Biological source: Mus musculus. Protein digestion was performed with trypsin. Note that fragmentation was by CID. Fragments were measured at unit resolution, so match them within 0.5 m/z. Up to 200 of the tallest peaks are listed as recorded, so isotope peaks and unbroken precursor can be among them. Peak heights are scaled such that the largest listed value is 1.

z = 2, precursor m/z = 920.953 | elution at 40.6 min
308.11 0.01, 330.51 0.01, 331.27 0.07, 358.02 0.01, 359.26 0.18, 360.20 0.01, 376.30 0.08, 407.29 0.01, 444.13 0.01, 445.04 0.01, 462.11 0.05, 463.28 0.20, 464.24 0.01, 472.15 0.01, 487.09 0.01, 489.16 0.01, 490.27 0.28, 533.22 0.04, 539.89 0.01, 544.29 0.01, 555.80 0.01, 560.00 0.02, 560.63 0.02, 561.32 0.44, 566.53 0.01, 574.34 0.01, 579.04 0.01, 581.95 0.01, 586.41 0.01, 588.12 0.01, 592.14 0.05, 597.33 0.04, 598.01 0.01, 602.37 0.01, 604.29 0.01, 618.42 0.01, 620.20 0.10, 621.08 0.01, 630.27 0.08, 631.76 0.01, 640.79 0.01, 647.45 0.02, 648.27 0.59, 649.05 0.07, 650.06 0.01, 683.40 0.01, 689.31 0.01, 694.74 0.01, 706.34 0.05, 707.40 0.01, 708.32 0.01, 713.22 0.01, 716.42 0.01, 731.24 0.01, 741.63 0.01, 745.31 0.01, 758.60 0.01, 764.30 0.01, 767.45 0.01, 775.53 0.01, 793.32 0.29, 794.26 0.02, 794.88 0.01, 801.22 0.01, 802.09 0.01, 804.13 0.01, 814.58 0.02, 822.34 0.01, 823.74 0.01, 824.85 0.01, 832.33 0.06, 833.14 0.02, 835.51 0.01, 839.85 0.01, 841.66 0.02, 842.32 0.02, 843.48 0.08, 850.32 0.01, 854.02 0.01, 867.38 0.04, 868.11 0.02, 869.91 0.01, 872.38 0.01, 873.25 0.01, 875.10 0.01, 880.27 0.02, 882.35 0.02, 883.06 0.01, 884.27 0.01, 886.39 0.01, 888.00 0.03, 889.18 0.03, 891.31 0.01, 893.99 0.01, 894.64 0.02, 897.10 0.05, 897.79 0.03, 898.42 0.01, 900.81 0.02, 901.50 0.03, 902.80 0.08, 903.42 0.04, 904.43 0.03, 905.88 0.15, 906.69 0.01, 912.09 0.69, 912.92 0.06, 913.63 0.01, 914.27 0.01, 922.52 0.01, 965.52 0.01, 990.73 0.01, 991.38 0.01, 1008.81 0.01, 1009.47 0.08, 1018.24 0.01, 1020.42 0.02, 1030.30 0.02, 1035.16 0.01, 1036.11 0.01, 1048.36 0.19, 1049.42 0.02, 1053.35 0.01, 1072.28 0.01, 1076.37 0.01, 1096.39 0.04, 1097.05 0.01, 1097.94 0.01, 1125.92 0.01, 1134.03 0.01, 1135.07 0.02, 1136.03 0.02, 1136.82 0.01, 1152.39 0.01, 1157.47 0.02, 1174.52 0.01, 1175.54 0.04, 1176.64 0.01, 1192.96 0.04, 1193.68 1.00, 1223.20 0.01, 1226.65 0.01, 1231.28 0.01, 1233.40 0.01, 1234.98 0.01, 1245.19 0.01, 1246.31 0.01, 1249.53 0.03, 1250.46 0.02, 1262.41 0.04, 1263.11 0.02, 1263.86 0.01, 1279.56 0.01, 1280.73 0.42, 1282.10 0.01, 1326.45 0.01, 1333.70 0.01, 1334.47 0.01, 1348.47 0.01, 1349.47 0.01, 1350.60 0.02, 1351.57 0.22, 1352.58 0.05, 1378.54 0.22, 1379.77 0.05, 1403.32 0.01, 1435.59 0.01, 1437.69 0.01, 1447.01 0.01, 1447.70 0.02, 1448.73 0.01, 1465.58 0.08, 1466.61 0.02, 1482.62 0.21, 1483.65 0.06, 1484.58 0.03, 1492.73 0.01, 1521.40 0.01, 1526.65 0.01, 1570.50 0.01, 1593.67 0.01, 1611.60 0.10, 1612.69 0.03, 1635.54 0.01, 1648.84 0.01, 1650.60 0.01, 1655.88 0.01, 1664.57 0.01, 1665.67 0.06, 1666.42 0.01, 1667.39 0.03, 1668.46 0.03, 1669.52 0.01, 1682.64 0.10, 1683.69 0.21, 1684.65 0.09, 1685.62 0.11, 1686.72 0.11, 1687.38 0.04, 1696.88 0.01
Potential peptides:
  [+229.1629]-EMASPSSESNESK[+229.1629] (0.99)
Modified residues: a TMT 6/10/11-plex tag on the N-terminus and a TMT 6/10/11-plex tag on K13; Calculated monoisotopic mass: 1839.8926 Da; Matched intensity: 67%; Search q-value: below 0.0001; Protein: SEC23-interacting protein (Sec23ip, Q6NZC7); Protein positions: 732-744; Taxon: Mus musculus; Observed mass: 1839.891 Da; Residues whose order the peaks leave open: S7-E8
Fragment annotation: y(1) +K[+229.1629] 376.30, y(2) +S 463.28, y(3) +E 592.14, y(4) +N 706.34, y(5) +S 793.32, y(7) +SE 1009.47, y(8) +S 1096.39, y(9) +P 1193.68, y(9)^2 597.33, y(10) +S 1280.73, y(11) +A 1351.57, y(12) +M 1482.62, b(1) +[+229.1629]-E 359.26, b(2) +M 490.27, b(3) +A 561.32, b(4) +S 648.27, b(6) +PS 832.33, b(8) +SE 1048.36, b(10) +SN 1249.53, b(11) +E 1378.54, b(12) +S 1465.58, y(9)-H2O 1175.54, y(10)-H2O 1262.41, b(4)-H2O 630.27, b(7)-H2O 901.50, b(8)-H2O 1030.30, a(1) 331.27, a(3) 533.22, a(4) 620.20, a(8) 1020.42, prec-H2O^2 912.09, b(1) 13C 360.20, y(2) 13C 464.24, y(4) 13C 707.40, y(5) 13C 794.26, b(6) 13C 833.14, b(8) 13C 1049.42, y(9)-H2O 13C 1176.64, b(10) 13C 1250.46, y(11) 13C 1352.58, b(12) 13C 1466.61, y(12) 13C 1483.65